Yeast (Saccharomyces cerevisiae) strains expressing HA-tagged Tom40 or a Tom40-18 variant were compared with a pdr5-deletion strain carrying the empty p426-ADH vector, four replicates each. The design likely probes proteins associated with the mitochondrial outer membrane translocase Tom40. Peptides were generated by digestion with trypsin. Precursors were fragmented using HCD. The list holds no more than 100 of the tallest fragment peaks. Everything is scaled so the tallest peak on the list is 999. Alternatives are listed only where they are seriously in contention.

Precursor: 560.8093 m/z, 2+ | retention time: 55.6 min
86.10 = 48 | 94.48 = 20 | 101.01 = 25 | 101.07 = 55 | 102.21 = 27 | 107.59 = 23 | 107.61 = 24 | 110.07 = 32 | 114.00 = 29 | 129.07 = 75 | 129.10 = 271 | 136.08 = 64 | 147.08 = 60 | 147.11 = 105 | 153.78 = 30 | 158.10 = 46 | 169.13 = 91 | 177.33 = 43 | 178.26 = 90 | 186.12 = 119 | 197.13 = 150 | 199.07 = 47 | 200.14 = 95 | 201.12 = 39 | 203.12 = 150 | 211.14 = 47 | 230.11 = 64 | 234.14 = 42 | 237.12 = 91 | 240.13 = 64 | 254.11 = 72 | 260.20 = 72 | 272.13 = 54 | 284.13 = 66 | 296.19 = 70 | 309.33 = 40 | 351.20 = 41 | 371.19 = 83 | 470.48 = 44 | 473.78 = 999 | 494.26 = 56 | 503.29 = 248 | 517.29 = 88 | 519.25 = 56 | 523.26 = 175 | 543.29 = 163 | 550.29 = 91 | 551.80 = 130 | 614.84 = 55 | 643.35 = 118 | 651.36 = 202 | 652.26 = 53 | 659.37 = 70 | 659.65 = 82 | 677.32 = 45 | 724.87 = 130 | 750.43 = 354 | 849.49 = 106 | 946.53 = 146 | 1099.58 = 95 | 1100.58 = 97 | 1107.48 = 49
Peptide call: SSPVVKSFNR
P(correct): 99%
Other candidates: none
Mods: none; Calculated mass: 1119.6037 Da; Mass error: +0.3 ppm; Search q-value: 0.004; Stretches of unproven order: S7-R10
Identified fragments: 523.26 y4, 651.36 y5, 750.43 y6, 849.49 y7, 946.53 y8, 473.78 y8^2, 517.29 y9^2, 272.13 b3, 371.19 b4, 254.11 b3-H2O, 147.08 a2, 551.80 prec-H2O^2, 296.19 internal PVV